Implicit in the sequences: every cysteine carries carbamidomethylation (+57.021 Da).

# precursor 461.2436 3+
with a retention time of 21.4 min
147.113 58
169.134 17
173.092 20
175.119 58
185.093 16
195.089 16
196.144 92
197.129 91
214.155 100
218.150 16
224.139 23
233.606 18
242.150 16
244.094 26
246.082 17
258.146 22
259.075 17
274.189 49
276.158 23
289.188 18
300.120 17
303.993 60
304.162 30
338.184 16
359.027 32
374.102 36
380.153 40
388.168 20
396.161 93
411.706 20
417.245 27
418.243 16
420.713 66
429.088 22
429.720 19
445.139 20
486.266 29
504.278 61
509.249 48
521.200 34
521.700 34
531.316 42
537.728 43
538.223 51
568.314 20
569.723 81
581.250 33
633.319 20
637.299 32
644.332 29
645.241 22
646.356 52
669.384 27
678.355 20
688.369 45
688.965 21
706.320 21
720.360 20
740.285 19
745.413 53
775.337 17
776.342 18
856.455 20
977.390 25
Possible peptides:
1. HGSNIQVDEVRK (0.99)
Mods: none
Precursor error: -1.4 ppm
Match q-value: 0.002
Protein match: dipeptidyl-peptidase IV (DPP8, F1N1L4)
Taxon: Bos taurus
Stretches of unproven order: H1-G2, S3-N4, E9-R11
Explained peaks: 396.16 (b_4), 147.11 (y_1), 745.41 (y_6), 646.36 (y_5), 509.25 (b_5), 531.32 (y_4), 637.30 (b_6), 856.46 (y_7-NH3), 195.09 (b_2)

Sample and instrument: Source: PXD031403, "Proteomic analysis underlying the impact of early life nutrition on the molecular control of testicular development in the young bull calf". Species of origin: Bos taurus. Conditions of this sample: material: testes parenchyma. The sample was digested using trypsin. Fragment spectra were generated by HCD and measured on Q Exactive.